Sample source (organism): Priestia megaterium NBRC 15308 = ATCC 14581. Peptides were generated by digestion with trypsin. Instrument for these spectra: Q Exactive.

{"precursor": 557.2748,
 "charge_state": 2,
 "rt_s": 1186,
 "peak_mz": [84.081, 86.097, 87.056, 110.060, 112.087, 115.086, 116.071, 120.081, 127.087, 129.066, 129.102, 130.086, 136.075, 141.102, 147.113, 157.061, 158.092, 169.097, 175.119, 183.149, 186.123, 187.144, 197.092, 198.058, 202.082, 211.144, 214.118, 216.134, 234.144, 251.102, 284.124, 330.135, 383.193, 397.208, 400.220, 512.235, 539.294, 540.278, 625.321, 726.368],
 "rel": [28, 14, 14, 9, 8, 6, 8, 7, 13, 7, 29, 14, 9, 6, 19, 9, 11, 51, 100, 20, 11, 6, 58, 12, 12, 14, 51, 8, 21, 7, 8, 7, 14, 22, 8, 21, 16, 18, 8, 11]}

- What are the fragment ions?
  [(84.081, "immonium K-NH3"), (86.097, "immonium L/I"), (87.056, "immonium N"), (129.102, "y1-H2O"), (130.086, "y1-NH3"), (136.075, "immonium Y"), (147.113, "y1"), (186.123, "a2"), (197.092, "b2-NH3"), (214.118, "b2"), (216.134, "y2-H2O"), (234.144, "y2"), (284.124, "b3-NH3"), (397.208, "y3"), (512.235, "y4"), (625.321, "y5"), (726.368, "y6")]

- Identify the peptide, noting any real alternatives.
  VNSSTIDYSK
Confidence in the match: 99%

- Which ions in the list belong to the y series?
  y1, y2, y3, y4, y5 and y6.